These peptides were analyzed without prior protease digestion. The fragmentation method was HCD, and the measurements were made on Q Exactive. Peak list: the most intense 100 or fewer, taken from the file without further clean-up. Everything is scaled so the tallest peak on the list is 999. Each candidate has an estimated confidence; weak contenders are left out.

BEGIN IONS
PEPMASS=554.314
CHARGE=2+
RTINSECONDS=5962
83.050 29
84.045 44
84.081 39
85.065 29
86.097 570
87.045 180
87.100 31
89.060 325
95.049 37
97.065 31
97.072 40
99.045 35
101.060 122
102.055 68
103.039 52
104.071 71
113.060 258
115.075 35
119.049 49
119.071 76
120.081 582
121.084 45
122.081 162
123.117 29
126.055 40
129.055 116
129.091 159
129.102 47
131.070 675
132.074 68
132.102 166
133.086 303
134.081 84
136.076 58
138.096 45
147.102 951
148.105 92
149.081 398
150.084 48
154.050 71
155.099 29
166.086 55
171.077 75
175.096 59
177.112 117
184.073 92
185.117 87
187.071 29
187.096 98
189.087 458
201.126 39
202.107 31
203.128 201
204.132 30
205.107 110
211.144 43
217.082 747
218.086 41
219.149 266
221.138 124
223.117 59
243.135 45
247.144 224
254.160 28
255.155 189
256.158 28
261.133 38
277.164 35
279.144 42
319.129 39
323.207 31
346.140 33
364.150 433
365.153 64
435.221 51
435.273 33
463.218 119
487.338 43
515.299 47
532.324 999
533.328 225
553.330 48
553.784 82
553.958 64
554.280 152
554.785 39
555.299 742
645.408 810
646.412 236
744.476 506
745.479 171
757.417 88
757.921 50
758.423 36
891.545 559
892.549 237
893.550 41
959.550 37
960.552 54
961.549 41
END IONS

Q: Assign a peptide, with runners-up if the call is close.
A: {"SEFVLPRFI": "near certain"}

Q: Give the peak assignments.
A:
132.102 y1
435.273 y3
532.324 y4
645.408 y5
323.207 y5^2+
744.476 y6
891.545 y7
217.082 b2
364.150 b3
463.218 b4
515.299 y4-NH3
346.140 b3-H2O
189.087 a2
435.221 a4
211.144 int LP
219.149 int FV-CO
247.144 int FV
254.160 int PR
84.045 imm. E-H2O
86.097 imm. L/I
102.055 imm. E
120.081 imm. F
87.100 imm. L/I M+1
121.084 imm. F M+1
218.086 b2 M+1
365.153 b3 M+1
533.328 y4 M+1
646.412 y5 M+1
745.479 y6 M+1
892.549 y7 M+1
893.550 y7 M+2

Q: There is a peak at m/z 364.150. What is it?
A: m/z 364.150 is assigned as b3, that is, the first 3 residues (SEF), charge 1+.